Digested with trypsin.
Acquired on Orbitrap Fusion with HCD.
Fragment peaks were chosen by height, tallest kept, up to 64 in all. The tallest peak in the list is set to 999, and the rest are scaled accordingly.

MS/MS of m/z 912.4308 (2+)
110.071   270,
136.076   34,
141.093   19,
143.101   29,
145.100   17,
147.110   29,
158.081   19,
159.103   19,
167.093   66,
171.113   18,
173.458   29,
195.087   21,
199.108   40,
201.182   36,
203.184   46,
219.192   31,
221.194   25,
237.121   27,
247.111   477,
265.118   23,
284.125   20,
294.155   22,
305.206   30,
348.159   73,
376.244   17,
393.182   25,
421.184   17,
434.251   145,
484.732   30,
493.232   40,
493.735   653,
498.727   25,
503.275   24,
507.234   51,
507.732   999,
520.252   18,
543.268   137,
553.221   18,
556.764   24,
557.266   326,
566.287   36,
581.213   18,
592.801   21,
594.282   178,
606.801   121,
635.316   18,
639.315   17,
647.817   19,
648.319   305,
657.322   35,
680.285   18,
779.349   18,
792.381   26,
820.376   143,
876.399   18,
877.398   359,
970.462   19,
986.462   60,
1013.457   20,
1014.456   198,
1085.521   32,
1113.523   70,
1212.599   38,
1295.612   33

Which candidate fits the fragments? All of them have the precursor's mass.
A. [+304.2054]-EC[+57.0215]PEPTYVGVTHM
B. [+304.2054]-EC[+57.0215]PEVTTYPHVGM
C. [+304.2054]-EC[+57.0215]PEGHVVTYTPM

Choice C, [+304.2054]-EC[+57.0215]PEGHVVTYTPM. Matched b and y ions by option: 3 for A, 3 for B and 13 for C.

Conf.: very strong
Ions assigned: 110.071 [immonium H]; 136.076 [immonium Y]; 167.093 [int. GH-CO]; 171.113 [int. TP-CO]; 195.087 [int. GH]; 199.108 [int. TP]; 237.121 [int. TY-CO]; 247.111 [y2+]; 265.118 [int. TY]; 284.125 [int. PEG]; 294.155 [int. GHV]; 348.159 [y3+]; 421.184 [int. PEGH]; 434.251 [b1+]; 493.735 [y9-H2O++]; 498.727 [b6-H2O++]; 507.732 [b6++]; 520.252 [int. PEGHV]; 557.266 [b7++]; 566.287 [a2+]; 594.282 [b2+]; 606.801 [b8++]; 648.319 [b9-H2O++]; 657.322 [b9++]; 792.381 [a4+]; 820.376 [b4+]; 877.398 [b5+]; 986.462 [a6+]; 1014.456 [b6+]; 1113.523 [b7+]; 1212.599 [b8+]